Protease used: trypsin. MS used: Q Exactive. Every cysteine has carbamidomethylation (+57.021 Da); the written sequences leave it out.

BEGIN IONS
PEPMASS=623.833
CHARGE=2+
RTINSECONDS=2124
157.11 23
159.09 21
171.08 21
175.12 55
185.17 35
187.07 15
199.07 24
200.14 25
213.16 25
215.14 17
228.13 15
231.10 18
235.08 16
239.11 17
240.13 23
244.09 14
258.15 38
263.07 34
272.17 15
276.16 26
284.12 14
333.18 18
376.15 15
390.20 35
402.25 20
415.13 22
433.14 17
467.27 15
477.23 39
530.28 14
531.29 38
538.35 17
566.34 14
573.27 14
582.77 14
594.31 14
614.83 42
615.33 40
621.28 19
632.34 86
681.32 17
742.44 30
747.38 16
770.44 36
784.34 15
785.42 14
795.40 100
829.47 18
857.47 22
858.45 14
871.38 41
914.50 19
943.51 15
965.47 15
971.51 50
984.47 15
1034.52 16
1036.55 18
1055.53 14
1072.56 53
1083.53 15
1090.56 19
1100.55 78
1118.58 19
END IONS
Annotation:
276.16,y2 +EK
333.18,y3 +G
390.20,y4 +G
477.23,y5 +S
681.32,y7 +GF
1090.56,y11
467.27,b4
566.34,b5 +V
770.44,b7 +GF
857.47,b8 +S
914.50,b9 +G
971.51,b10 +G
1100.55,b11 +E
258.15,y2-H2O
1072.56,y11-H2O
1083.53,b11-NH3
538.35,a5
742.44,a7
829.47,a8
943.51,a10
614.83,precursor-H2O 2+
615.33,precursor-NH3 2+
244.09,int(GGE)
Rank 1: RPVNVGFSGGEK
Certainty: firm, 99%
PTMs: none; Calculated mass: 1245.6466 Da; Cleavages seen: 8 of 11; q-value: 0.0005; Precursor neutral mass: 1245.651 Da